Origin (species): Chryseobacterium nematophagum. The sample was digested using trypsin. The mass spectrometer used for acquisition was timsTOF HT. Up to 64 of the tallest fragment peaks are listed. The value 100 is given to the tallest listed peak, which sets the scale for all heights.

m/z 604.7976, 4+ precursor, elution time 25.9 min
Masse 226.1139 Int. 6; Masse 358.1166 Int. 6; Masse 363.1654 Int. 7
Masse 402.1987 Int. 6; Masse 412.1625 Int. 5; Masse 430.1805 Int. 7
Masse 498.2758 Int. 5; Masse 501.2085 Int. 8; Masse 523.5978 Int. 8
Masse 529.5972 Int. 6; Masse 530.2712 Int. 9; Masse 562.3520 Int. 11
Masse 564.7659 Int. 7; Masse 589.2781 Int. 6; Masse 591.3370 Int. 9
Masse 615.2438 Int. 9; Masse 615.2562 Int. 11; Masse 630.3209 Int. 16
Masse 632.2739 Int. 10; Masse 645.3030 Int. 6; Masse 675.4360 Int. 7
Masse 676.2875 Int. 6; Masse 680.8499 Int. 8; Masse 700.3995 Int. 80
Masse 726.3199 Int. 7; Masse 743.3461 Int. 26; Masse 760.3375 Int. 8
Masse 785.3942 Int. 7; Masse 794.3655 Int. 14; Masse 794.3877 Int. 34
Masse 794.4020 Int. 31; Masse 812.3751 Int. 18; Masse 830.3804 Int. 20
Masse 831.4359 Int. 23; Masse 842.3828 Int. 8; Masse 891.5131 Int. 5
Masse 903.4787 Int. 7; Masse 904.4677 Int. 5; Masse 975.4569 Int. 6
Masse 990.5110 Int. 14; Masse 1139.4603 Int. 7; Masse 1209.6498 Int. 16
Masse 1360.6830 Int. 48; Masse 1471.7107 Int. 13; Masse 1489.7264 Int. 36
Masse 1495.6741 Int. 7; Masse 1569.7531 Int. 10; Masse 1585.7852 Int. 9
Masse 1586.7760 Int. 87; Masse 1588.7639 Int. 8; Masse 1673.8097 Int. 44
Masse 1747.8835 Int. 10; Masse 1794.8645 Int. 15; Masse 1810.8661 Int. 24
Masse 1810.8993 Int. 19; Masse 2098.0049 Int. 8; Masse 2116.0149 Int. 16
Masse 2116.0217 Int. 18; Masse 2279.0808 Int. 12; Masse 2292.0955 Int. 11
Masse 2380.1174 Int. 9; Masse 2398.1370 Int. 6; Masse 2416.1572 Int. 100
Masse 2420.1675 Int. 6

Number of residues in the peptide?
20 residues.

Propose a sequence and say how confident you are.
HYEANKSPETLQEIENDRSR (99%)

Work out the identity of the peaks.
- 412.1625: b3-H2O
- 501.2085: b4
- 529.5972: y13+++
- 615.2562: b5
- 630.3209: y10++
- 680.8499: y11++
- 726.3199: b6-NH3
- 743.3461: b6
- 812.3751: b7-H2O
- 830.3804: b7
- 1360.6830: y11
- 1471.7107: y12-H2O
- 1489.7264: y12
- 1569.7531: y13-NH3
- 1586.7760: y13
- 1673.8097: y14
- 2098.0049: y18-H2O
- 2116.0217: y18
- 2279.0808: y19
- 2416.1572: precursor

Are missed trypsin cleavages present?
2, after K6 and R18.

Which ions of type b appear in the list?
b4, b5, b6 and b7.

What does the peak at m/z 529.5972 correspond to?
Assignment for m/z 529.5972: y13+++, i.e. the last 13 residues (PETLQEIENDRSR), charge 3+.

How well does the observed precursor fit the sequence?
Error in ppm: +8.2 (calculated m/z 604.7926).